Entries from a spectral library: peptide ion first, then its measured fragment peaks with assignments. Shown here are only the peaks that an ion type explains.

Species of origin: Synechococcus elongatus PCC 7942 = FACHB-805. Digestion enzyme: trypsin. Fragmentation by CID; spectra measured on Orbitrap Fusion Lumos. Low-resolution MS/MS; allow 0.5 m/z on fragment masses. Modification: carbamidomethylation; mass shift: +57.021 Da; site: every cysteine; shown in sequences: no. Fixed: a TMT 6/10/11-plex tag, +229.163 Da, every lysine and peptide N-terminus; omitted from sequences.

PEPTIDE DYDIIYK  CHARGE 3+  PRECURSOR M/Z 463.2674
270.23 36 y2^2
326.77 24 y3^2
376.31 40 y1
377.32 8 y1 M+1
425.34 100 b5^2
506.92 31 b6^2
539.38 90 y2
540.38 22 y2 M+1
652.47 4 y3
736.39 51 b4
737.38 19 b4 M+1
849.40 21 b5
850.44 9 b5 M+1
Assignment confidence: confident, 99%

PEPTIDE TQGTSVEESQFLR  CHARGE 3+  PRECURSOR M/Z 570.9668
175.05 13 y1
288.21 29 y2
393.32 52 b6-H2O^2
402.43 17 b6^2
435.29 48 y3
436.31 8 y3 M+1
466.72 23 b7^2
504.62 15 y8^2
531.40 35 b8^2
563.34 29 y4
564.28 10 y4 M+1
617.37 20 b4
618.29 10 b4 M+1
639.01 24 b10^2
650.42 41 y5
651.44 10 y5 M+1
704.45 27 b5
705.54 8 b5 M+1
712.55 100 b11^2
760.18 7 b12-H2O^2
769.07 94 b12^2
779.41 40 y6
780.42 13 y6 M+1
803.50 43 b6
804.58 13 b6 M+1
908.52 42 y7
909.51 18 y7 M+1
932.63 17 b7
Assignment confidence: confident, 99%

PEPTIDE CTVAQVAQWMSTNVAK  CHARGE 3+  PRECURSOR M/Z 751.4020
376.35 16 y1
377.35 3 y1 M+1
447.42 36 y2
448.40 6 y2 M+1
546.44 7 y3
547.50 2 y3 M+1
590.27 3 b3
637.57 28 b9^2
660.53 6 y4
703.08 13 b10^2
732.54 3 y11^2
761.62 3 y5
848.61 6 y6
849.57 3 y6 M+1
888.53 4 b6
889.57 2 b6 M+1
903.72 100 b14^2
939.31 18 b15^2
959.61 2 b7
979.68 3 y7
1087.66 6 b8
1088.73 3 b8 M+1
1273.79 2 b9
Assignment confidence: confident, 99%

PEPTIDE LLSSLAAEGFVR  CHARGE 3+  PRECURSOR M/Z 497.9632
175.08 6 y1
274.23 7 y2
339.83 11 y6^2
375.34 14 y7^2
407.86 100 b6^2
421.37 34 y3
422.27 4 y3 M+1
431.81 5 y8^2
434.32 6 b7-H2O^2
443.40 92 b7^2
456.38 6 b2
461.39 8 y4-NH3
475.43 9 y9^2
478.30 98 y4
508.02 12 b8^2
536.51 23 b9^2
590.39 4 y5-NH3
607.36 53 y5
608.37 12 y5 M+1
609.97 16 b10^2
612.46 9 b4-H2O
630.46 11 b4
678.43 33 y6
679.41 10 y6 M+1
743.55 20 b5
744.54 6 b5 M+1
749.47 13 y7
814.58 18 b6
815.61 6 b6 M+1
885.70 5 b7
Assignment confidence: confident, 99%

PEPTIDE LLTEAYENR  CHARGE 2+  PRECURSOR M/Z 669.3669
272.09 13 y2-NH3
289.15 68 y2
315.22 14 a1
343.22 33 b1
456.39 29 b2
457.38 7 b2 M+1
539.50 8 b3-H2O
557.52 17 b3
558.48 7 b3 M+1
581.39 7 y4
635.27 6 y5-NH3
652.32 100 y5
653.29 35 y5 M+1
660.64 73 precursor-H2O^2
686.44 40 b4
687.55 8 b4 M+1
757.46 38 b5
758.59 13 b5 M+1
781.32 12 y6
882.39 33 y7
883.47 14 y7 M+1
892.57 6 a6
920.52 24 b6
921.56 9 b6 M+1
995.45 41 y8
996.41 15 y8 M+1
1049.58 71 b7
1050.61 27 b7 M+1
1163.57 13 b8
1164.59 6 b8 M+1
Assignment confidence: confident, 99%